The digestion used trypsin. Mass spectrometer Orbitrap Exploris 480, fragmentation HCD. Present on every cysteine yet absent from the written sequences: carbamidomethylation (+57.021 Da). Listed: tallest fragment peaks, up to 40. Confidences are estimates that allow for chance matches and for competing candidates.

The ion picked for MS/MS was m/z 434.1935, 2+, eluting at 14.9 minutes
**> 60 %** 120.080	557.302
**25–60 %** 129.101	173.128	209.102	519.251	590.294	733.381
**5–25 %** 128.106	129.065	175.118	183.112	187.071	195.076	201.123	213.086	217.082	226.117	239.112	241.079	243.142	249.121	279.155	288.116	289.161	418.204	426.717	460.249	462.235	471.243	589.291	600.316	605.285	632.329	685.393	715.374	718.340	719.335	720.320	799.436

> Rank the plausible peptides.
FDTVDDR
ID confidence: high

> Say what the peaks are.
120.08 is imm(F); 175.12 is y1; 605.29 is y5; 720.32 is y6